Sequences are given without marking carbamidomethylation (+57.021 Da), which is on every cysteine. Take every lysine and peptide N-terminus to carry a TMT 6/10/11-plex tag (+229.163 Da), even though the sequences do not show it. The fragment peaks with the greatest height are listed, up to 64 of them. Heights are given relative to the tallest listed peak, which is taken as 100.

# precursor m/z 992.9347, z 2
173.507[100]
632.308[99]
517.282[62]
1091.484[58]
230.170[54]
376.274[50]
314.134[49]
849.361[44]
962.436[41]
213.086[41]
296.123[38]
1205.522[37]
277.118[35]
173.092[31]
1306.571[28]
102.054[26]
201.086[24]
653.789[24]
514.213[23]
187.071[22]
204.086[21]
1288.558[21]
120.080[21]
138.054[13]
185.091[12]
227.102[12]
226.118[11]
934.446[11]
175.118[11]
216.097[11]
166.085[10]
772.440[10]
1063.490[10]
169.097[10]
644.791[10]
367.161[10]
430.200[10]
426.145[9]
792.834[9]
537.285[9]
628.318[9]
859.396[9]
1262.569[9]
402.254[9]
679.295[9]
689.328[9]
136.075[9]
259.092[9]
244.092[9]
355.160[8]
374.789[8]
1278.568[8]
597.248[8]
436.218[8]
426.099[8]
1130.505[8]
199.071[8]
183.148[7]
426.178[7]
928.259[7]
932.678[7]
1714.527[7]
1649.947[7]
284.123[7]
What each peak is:
m/z 102.054: imm E
m/z 120.080: imm F
m/z 166.085: y1
m/z 230.170: whole tag
m/z 277.118: y2-H2O
m/z 296.123: internal-TPD-H2O
m/z 314.134: internal-TPD
m/z 402.254: b2
m/z 514.213: internal-PDTAE
m/z 517.282: b3
m/z 632.308: b4
m/z 679.295: y6
m/z 689.328: b5
m/z 849.361: b6
m/z 934.446: a7
m/z 962.436: b7
m/z 1063.490: a8
m/z 1091.484: b8
m/z 1205.522: b9
m/z 1288.558: b10-H2O
m/z 1306.571: b10
Potential peptides:
1. TADDGCLENTPDTAEF 99%
Elemental formula: C79[13C]4H126N19[15N]O34S; Theoretical neutral mass: 1983.8571 Da; Share of listed intensity explained: 52%; Backbone bonds with an ion: 10 of 15; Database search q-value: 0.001; From protein: Neuroendocrine protein 7B2 (SCG5, P05408); Measured neutral mass: 1983.855 Da; Order taken from the database: T1-A2, P11-E15

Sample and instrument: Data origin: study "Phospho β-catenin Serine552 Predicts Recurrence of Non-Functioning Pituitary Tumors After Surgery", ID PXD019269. Sample from Homo sapiens. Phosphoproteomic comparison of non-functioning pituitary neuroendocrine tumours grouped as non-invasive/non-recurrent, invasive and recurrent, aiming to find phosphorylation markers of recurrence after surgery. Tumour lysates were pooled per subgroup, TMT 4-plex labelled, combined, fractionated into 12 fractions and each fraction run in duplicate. Conditions of this sample: material: pituitary tumour tissue; clinical group: non-functioning pituitary tumour; extract: TiO2 phosphopeptide enrichment; tmt channels: non-invasive/non-recurrent (126), invasive (127, 129), recurrent (130); fraction: bRPLC fraction 12. The proteins were cleaved with trypsin. Which instrument and fragmentation? LTQ Orbitrap and HCD.